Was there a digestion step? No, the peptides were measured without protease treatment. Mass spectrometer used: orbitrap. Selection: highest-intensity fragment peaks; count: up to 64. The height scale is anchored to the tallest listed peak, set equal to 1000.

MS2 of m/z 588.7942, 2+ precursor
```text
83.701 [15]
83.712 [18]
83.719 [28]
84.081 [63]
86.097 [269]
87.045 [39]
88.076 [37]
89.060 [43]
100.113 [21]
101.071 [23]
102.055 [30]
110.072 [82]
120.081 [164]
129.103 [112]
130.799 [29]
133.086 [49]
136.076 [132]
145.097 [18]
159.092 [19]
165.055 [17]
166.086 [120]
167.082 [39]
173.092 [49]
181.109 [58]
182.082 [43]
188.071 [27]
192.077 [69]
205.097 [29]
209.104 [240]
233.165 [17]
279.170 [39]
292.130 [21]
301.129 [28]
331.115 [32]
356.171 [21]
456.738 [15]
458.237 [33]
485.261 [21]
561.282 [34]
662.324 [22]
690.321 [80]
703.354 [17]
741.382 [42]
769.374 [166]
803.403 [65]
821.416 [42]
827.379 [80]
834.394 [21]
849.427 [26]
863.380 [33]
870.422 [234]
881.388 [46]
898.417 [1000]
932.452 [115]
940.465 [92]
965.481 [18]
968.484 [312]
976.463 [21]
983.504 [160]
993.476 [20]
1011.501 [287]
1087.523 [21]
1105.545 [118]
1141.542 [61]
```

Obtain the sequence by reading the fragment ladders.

At charge 2+, a precursor m/z of 588.7942 gives a neutral mass of 1175.574 Da.

In the y series, reading runs from the C-terminus and begins at water plus a proton (19.018):
y1 166.086: +147.068 = F
y2 279.170: +113.084 = L/I
y? 821.416: +542.246 = an unread stretch
y? 968.484: +147.068 = F
y? 1105.545: +137.061 = H
From the last y ion to the intact peptide (MH+): 71.04 = A

b series, N-terminal end first, starting from the mass of a proton (1.007):
b2 209.104: +208.097 = perhaps A + H (order unknown)
b3 356.171: +147.067 = F
b? 769.374: +413.203 = an unread stretch
b? 898.417: +129.043 = E
b? 1011.501: +113.084 = L/I
Final b -> MH+ less water: 147.07 = F

Partial sequence: AHF<413.203>ELF. Read L as L or I.

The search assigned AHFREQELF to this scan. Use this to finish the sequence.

The gap of 413.203 is REQ, calculated 413.202.
Whole peptide: calculated 1175.572 Da, measured 1175.574.

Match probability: 99%
Peak annotations:
L/I immonium	86.097
Q immonium	101.071
E immonium	102.055
H immonium	110.072
F immonium	120.081
y1	166.086
a2	181.109
b2	209.104
y2	279.170
b3	356.171
int. FREQ	561.282
a6	741.382
b6	769.374
y6-18	803.403
y6	821.416
a7	870.422
b7-17	881.388
b7	898.417
y7	968.484
a8	983.504
b8	1011.501
y8-18	1087.523
y8	1105.545